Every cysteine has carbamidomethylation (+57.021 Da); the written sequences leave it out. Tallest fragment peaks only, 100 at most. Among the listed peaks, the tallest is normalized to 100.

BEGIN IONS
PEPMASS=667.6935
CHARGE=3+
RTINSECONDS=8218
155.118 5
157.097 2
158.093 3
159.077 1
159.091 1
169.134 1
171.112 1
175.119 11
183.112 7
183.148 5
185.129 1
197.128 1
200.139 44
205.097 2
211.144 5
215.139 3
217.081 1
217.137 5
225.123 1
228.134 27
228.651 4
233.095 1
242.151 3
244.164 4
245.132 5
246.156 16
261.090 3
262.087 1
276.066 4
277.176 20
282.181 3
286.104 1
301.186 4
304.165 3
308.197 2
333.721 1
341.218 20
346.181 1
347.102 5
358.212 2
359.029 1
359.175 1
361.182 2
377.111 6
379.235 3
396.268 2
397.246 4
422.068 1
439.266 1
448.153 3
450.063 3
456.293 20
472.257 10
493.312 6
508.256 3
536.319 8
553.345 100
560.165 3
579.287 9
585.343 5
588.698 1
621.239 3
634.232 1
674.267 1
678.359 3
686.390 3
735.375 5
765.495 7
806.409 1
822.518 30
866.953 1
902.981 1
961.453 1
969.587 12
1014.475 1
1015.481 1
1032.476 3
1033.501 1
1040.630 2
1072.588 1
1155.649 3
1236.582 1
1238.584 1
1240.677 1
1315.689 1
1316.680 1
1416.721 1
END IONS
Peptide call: NIIMLTCDAFGVLPPIAR, high, 99%
Mods: only the fixed ones
Matched intensity: 81%
Protein: Phosphoenolpyruvate carboxykinase (ATP) (pckA, Q5LVJ2)
Position in protein: 346-363
Species: Ruegeria pomeroyi
Measured neutral mass: 2000.059 Da
Residues whose order the peaks leave open: N1-I2, P15-I16
Fragment ions: 157.097 (internal-GV); 158.093 (y1-NH3); 175.119 (y1); 183.148 (internal-LP-CO); 185.129 (internal-IA); 197.128 (internal-LT-H2O); 200.139 (a2); 205.097 (internal-FG); 211.144 (internal-LP); 215.139 (internal-LT); 217.137 (internal-IM-CO); 228.134 (b2); 228.651 (y4^2); 245.132 (internal-IM); 246.156 (y2); 262.087 (internal-TC); 276.066 (internal-CD); 277.176 (y5^2); 282.181 (internal-PIA); 304.165 (internal-FGV); 308.197 (internal-LPP); 333.721 (y6^2); 341.218 (b3); 346.181 (internal-MLT); 347.102 (internal-CDA); 377.111 (internal-TCD); 379.235 (internal-PPIA); 439.266 (y4-NH3); 456.293 (y4); 472.257 (b4); 536.319 (y5-NH3); 553.345 (y5); 585.343 (b5); 686.390 (b6); 765.495 (y7); 822.518 (y8); 961.453 (b8); 969.587 (y9); 1014.475 (b9-H2O); 1015.481 (b9-H2O isotope); 1032.476 (b9); 1040.630 (y10); 1155.649 (y11); 1236.582 (b11); 1315.689 (y12); 1416.721 (y13)

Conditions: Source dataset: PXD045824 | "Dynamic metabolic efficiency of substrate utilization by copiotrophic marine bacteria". Species in the dataset: Alteromonas macleodii and Ruegeria pomeroyi DSS-3. Conditions of this sample: strain: DSS-3; material: cells; medium: acetate. Enzyme used for proteolysis: trypsin. The experiment used Orbitrap Fusion as its mass spectrometer.